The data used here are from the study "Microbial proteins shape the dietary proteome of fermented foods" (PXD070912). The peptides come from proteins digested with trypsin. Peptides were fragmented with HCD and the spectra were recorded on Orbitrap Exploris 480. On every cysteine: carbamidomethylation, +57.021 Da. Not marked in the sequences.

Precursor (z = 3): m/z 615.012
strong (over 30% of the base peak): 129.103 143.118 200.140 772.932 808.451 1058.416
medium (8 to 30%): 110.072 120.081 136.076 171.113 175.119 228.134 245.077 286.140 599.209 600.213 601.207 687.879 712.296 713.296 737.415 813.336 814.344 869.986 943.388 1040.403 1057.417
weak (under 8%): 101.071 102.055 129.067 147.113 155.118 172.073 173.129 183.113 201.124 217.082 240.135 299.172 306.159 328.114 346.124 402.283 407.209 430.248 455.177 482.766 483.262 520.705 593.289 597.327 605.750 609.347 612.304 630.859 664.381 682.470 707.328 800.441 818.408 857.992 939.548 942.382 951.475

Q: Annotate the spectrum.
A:
808.451: y14²⁺
200.140: a2
772.932: y13²⁺
228.134: b2
175.119: y1
737.415: y12²⁺
120.081: imm(F)
687.879: y11²⁺
102.055: imm(E)
299.172: b3
630.859: y10²⁺
402.283: y3
483.262: b9²⁺
664.381: y5

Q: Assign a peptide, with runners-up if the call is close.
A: NLAAVNPERTIFDVKR
Reliability: secure, 99%
Runners-up: nothing close

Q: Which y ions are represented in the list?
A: y1, y3, y5, y10, y11, y12, y13 and y14.

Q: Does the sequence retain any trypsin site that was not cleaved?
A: 2 (after R9 and K15).

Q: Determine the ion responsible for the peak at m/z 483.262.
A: The peak at m/z 483.262 belongs to b9²⁺, i.e. the first 9 residues (NLAAVNPER), charge 2+.